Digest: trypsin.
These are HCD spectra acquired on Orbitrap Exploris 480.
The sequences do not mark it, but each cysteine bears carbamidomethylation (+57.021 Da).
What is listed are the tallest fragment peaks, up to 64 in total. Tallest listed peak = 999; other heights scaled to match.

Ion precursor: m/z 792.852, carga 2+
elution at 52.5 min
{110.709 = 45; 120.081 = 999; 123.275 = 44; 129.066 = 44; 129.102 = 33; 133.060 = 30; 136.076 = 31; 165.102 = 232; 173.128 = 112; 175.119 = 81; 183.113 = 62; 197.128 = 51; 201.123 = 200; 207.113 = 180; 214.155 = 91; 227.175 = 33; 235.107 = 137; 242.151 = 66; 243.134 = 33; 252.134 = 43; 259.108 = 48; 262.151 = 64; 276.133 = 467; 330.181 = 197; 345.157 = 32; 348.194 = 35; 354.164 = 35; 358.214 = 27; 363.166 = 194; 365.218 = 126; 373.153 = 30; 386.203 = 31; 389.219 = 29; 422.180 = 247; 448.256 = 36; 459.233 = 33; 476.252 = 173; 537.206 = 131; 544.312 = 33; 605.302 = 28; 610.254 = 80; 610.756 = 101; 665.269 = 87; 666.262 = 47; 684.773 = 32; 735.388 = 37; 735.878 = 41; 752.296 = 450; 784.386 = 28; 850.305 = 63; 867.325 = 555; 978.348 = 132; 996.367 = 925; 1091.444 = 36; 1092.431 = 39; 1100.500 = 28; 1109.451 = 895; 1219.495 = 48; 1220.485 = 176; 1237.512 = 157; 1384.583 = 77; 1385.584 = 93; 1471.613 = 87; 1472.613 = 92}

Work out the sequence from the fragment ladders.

In neutral form, the 2+ precursor at m/z 792.852 has a mass of 1583.689 Da.

Reading from the C-terminal end, the y series starts at water plus a proton (19.018):
y1 175.119: +156.101 = R
y2 262.151: +87.032 = S
y3 422.180: +160.029 = C(+57.02)
y4 537.206: +115.026 = D
y5 665.269: +128.063 = Q
y6 752.296: +87.027 = S
y7 867.325: +115.029 = D
y8 996.367: +129.042 = E
y9 1109.451: +113.084 = L/I
y10 1237.512: +128.061 = Q
y11 1384.583: +147.071 = F
y12 1471.613: +87.030 = S
Gap from the last y ion to MH+: 113.08 = L/I

Start at 1.007 (a proton) and follow the b series from the N-terminus:
b2 201.123: +200.116 = a mass that would fit L/I + S, or T + V
b3 348.194: +147.071 = F
b4 476.252: +128.058 = Q

Result: ISFQLEDSQDCSR, 1583.689 Da (calculated). Telling L from I takes more than these masses.

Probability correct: 0.99
Peak annotations: 120.081 immonium F; 173.128 a2; 175.119 y1; 183.113 b2-H2O; 201.123 b2; 207.113 int SF-CO; 214.155 int QL-CO; 235.107 int SF; 242.151 int QL; 243.134 int LE; 262.151 y2; 276.133 int FQ; 330.181 b3-H2O; 345.157 int SFQ-H2O; 348.194 b3; 363.166 int SFQ; 389.219 int FQL; 422.180 y3; 448.256 a4; 476.252 b4; 537.206 y4; 610.254 y10-H2O++; 610.756 y10-H2O++ M+1; 665.269 y5; 752.296 y6; 850.305 y7-NH3; 867.325 y7; 978.348 y8-H2O; 996.367 y8; 1091.444 y9-H2O; 1092.431 y9-NH3; 1109.451 y9; 1219.495 y10-H2O; 1220.485 y10-NH3; 1237.512 y10; 1384.583 y11; 1385.584 y11 M+1; 1471.613 y12; 1472.613 y12 M+1